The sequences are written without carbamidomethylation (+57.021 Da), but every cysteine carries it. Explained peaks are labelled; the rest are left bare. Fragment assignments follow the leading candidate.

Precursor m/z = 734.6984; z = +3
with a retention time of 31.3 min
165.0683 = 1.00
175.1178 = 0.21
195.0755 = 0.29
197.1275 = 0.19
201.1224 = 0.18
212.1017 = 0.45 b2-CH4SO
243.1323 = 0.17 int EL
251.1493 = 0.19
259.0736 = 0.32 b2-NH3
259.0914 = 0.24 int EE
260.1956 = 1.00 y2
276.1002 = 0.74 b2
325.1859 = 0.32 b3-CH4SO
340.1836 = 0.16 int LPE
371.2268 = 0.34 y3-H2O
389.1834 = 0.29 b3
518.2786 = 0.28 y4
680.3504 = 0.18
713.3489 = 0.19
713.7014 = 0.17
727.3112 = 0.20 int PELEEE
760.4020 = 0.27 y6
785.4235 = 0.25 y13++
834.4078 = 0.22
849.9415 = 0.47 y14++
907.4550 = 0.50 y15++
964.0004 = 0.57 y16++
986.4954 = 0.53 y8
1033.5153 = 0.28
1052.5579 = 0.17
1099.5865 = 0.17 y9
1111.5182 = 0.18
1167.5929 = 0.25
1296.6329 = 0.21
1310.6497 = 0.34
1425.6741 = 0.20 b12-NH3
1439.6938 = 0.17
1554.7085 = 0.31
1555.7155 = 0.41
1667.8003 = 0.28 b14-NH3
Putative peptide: M[+15.9949]QLDEAKDRLPELEEEIK - high, 99%
Modifications: oxidation on M1; Formula: C93H156N24O35S; Calculated mass: 2201.0886 Da; Precursor error: -6.9 ppm; Explained intensity: 60%; Taxon: Flavobacterium johnsoniae

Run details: organism=Flavobacterium johnsoniae UW101. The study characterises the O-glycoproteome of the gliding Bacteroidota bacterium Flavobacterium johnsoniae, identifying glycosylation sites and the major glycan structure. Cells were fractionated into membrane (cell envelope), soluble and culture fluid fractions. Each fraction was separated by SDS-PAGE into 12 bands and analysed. Conditions of this sample: strain: UW101; material: soluble fraction; extract: SDS-PAGE gel bands, trypsin digest. Enzyme used for proteolysis: trypsin. Note that the instrument was Orbitrap Fusion Lumos.